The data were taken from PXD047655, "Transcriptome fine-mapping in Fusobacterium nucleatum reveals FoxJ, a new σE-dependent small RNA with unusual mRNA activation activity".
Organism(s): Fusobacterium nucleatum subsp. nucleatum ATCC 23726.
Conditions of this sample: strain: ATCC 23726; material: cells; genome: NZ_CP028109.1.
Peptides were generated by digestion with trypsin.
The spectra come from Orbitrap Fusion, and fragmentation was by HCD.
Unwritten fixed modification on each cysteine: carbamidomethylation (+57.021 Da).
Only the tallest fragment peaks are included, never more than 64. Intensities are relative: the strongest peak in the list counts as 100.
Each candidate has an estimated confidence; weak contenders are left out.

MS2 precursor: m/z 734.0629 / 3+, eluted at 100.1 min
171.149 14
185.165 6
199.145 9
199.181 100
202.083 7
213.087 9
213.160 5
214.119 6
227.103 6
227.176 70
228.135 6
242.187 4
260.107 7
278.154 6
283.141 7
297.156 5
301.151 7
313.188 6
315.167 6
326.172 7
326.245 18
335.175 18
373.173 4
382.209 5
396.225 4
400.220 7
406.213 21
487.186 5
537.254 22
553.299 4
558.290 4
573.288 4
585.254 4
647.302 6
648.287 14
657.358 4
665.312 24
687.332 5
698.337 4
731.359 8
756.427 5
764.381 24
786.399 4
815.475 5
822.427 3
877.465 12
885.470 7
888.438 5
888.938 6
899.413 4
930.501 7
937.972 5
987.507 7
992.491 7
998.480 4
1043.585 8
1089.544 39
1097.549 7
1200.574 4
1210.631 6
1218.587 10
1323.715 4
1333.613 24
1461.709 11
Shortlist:
1. LIVVNSLKDEPDIVQMAGMK: near certain, 99%
Modifications: none | Calculated monoisotopic mass: 2199.1643 Da | Bonds covered: 15 of 19 | Source protein: MORN repeat protein (HMPREF0397_1393, D5RDV8) | Taxon: Fusobacterium nucleatum | Measured neutral mass: 2199.167 Da
Peaks accounted for:
m/z 171.149: int. VV-CO
m/z 185.165: int. IV-CO
m/z 199.145: int. VV
m/z 199.181: a2
m/z 202.083: int. NS
m/z 213.087: int. PD
m/z 213.160: int. IV
m/z 214.119: int. VN
m/z 227.103: int. EP
m/z 227.176: b2
m/z 228.135: int. VQ
m/z 242.187: int. LK
m/z 260.107: int. QM
m/z 278.154: y2
m/z 283.141: int. VNS-H2O
m/z 297.156: int. NSL-H2O
m/z 301.151: int. VNS
m/z 313.188: int. VVN
m/z 315.167: int. NSL
m/z 326.172: int. PDI
m/z 326.245: b3
m/z 335.175: y3
m/z 373.173: int. KDE
m/z 400.220: int. VVNS
m/z 406.213: y4
m/z 537.254: y5
m/z 553.299: int. PDIVQ
m/z 648.287: y6-NH3
m/z 665.312: y6
m/z 731.359: y13²⁺
m/z 764.381: y7
m/z 877.465: y8
m/z 888.438: y16²⁺
m/z 888.938: y16²⁺ 13C
m/z 937.972: y17²⁺
m/z 987.507: y18²⁺
m/z 992.491: y9
m/z 1089.544: y10
m/z 1200.574: y11-H2O
m/z 1218.587: y11
m/z 1323.715: b12
m/z 1333.613: y12
m/z 1461.709: y13